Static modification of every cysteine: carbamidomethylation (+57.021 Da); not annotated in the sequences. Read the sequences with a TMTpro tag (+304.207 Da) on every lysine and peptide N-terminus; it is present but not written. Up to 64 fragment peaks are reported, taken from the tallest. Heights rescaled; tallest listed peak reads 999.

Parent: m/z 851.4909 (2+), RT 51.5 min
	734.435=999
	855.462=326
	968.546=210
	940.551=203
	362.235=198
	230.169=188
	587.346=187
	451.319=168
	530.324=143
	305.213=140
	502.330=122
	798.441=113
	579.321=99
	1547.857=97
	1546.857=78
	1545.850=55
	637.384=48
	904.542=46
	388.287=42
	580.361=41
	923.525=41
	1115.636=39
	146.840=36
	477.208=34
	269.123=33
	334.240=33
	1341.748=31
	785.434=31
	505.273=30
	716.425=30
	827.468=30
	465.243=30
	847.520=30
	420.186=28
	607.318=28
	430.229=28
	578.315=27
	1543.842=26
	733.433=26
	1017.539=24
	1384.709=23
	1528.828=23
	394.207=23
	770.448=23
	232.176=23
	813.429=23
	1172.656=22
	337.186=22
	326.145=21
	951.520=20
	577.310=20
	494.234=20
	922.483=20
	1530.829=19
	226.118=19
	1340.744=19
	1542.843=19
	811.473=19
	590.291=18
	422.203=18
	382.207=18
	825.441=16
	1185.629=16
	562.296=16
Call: GPAGPNGIPGEK
Match probability: 99%
Modified residues: only the fixed ones; Molecular formula: C63[13C]14H126N16[15N]4O22; Monoisotopic mass: 1700.9707 Da; Precursor error: -2.0 ppm; Share of listed intensity explained: 73%; Bond coverage: 9 of 11; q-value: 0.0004; Observed mass: 1700.967 Da; Residues whose order the peaks leave open: P2-A3, P5-N6
Ions assigned:
226.118 → int(PAG)
269.123 → int(GPN)
305.213 → tag ion
326.145 → int(GPNG)
334.240 → a(1)
362.235 → b(1)
382.207 → int(PNGI)
451.319 → y(1)
494.234 → int(PAGPNG)
502.330 → a(3)
530.324 → b(3)
578.315 → y(9)-NH3²⁺
580.361 → y(2)
587.346 → b(4)
637.384 → y(3)
716.425 → y(4)-H2O
734.435 → y(4)
770.448 → a(6)
798.441 → b(6)
827.468 → a(7)
847.520 → y(5)
855.462 → b(7)
904.542 → y(6)
940.551 → a(8)
951.520 → b(8)-NH3
968.546 → b(8)
1115.636 → y(8)
1172.656 → y(9)
1340.744 → y(11)
1341.748 → y(11) iso1

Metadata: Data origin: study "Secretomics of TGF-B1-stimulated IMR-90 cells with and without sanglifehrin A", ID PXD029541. Species sampled: Homo sapiens. Conditions of this sample: strain: IMR-90; material: lung fibroblast culture supernatant (secretome); method: TMT multiplexed, Orbitrap Fusion Lumos; extract: tryptic peptides. Protein cleavage by trypsin.